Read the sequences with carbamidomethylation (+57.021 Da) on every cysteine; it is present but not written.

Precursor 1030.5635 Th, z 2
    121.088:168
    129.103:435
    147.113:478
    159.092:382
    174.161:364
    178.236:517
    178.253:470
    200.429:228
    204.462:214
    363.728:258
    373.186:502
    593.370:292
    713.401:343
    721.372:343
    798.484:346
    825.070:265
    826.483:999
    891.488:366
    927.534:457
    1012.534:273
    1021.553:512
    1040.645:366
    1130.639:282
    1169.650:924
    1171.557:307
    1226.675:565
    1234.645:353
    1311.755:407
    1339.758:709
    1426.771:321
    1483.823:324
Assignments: 129.103 (y1-H2O), 147.113 (y1), 373.186 (b3), 713.401 (b6), 721.372 (y7), 798.484 (a7), 826.483 (b7), 891.488 (y9), 927.534 (b8), 1021.553 (prec-H2O²⁺), 1169.650 (b10), 1226.675 (b11), 1234.645 (y12), 1339.758 (b12), 1426.771 (b13), 1483.823 (b14)
Match: RTDNLIITLEGISGSETIK (confidence 99%)
PTMs: none
Monoisotopic mass: 2059.1161 Da
Precursor mass error: -1.8 ppm
Intensity explained: 62%
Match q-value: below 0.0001
From protein: Probable very-long-chain enoyl-CoA reductase art-1 (art-1, Q9N5Y2)
Protein's organism: Caenorhabditis elegans
Observed mass: 2059.112 Da
Order taken from the database: R1-D3, N4-I6, L9-E10, S15-I18

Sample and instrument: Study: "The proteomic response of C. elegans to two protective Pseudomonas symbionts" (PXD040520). Sample organism: Caenorhabditis elegans. Conditions of this sample: material: whole body; genotype: wild type; treatment: Escherichia coli OP50 (control); time: 12 h post L4 (young adult); medium: peptone-free medium plates. Protease: trypsin. Fragmentation: HCD; instrument: Orbitrap Fusion Lumos.